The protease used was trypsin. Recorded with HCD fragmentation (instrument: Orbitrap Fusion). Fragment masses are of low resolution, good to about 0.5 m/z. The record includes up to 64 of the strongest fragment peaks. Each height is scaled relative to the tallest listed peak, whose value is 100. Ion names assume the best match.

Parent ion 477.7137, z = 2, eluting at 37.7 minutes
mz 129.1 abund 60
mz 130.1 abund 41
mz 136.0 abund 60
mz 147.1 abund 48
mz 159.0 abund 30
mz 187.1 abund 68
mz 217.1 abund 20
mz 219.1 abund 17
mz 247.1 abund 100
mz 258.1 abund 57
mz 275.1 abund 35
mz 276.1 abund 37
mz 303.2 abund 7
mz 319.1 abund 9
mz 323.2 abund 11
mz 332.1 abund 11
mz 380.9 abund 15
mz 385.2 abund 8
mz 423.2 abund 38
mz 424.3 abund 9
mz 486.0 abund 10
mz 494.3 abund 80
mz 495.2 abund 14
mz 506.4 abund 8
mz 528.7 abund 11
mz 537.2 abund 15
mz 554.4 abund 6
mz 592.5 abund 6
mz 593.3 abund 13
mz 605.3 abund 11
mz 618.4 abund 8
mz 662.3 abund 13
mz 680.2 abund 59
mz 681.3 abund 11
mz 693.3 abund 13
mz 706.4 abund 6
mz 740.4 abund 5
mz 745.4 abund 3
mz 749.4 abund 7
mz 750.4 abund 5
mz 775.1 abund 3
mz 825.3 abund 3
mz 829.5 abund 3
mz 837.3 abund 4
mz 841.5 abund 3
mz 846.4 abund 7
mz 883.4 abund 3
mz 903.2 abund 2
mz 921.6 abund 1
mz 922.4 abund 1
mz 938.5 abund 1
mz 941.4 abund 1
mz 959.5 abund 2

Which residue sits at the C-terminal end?
K = lysine.

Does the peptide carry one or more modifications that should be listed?
Yes, namely cyclisation to pyroglutamate on the N-terminus.

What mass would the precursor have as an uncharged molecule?
In daltons, 953.413, from (m/z − 1.00728) × 2.

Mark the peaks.
| m/z | ion |
|---|---|
| 129.1 | y1-18 |
| 136.0 | imm Y |
| 147.1 | y1 |
| 247.1 | a2 |
| 258.1 | b2-17 |
| 275.1 | b2 |
| 276.1 | y2 |
| 303.2 | y5-18(2+) |
| 332.1 | b3 |
| 423.2 | y3 |
| 424.3 | y3+i |
| 494.3 | y4 |
| 495.2 | y4+i |
| 605.3 | y5-18 |
| 662.3 | y6-18 or b6-17 |
| 680.2 | y6 |
| 681.3 | y6+i |
| 825.3 | y7-18 |

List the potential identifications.
[Gln->pyro-Glu]-QYGEAFEK - secure

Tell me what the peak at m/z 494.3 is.
The m/z 494.3 peak is y4, meaning the last 4 residues (AFEK), charge 1+.

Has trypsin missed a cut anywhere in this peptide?
Zero.